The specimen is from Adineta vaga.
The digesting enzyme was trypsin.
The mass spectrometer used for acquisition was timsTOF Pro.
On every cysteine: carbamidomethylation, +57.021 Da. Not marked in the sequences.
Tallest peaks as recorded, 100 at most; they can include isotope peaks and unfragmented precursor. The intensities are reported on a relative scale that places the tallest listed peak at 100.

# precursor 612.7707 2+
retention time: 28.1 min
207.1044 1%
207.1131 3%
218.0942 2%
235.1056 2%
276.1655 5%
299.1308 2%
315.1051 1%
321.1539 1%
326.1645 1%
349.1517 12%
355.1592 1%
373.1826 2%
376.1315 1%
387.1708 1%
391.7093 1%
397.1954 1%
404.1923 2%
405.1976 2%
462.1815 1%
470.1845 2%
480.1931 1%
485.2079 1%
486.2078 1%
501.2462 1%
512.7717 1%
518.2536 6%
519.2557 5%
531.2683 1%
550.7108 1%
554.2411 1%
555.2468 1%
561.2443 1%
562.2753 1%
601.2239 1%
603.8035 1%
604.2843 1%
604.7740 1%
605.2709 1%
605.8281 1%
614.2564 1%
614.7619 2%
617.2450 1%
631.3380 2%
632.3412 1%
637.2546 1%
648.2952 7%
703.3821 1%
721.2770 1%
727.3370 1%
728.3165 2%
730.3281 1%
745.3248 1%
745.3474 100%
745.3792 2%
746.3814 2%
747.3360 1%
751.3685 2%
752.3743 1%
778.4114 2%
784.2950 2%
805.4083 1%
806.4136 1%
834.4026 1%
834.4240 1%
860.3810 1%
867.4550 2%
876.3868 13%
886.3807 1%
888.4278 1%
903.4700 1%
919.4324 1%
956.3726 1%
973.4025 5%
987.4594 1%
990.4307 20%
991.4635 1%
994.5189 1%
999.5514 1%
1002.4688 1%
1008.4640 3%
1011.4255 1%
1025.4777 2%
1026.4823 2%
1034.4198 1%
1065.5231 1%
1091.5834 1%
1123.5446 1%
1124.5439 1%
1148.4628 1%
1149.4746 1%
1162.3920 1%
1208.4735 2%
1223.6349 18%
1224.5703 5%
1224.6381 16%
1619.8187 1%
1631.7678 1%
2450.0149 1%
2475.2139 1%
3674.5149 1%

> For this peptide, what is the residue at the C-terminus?
The residue is arginine (R).

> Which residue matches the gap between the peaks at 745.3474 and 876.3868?
Difference 131.0394, in line with methionine (M) (residue mass 131.0405).

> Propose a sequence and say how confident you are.
SFNMPEQDTR - near certain, 99%

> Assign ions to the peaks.
745.3474 -> y6, 990.4307 -> y8, 876.3868 -> y7, 349.1517 -> b3, 648.2952 -> y5, 973.4025 -> y8-NH3, 276.1655 -> y2, 207.1131 -> a2, 728.3165 -> y6-NH3, 235.1056 -> b2, 470.1845 -> int. PEQD, 373.1826 -> y6(2+), 355.1592 -> int. PEQ, 462.1815 -> b4-H2O, 727.3370 -> y6-H2O, 480.1931 -> b4, 501.2462 -> y4-H2O, 321.1539 -> a3

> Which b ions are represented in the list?
b2, b3 and b4.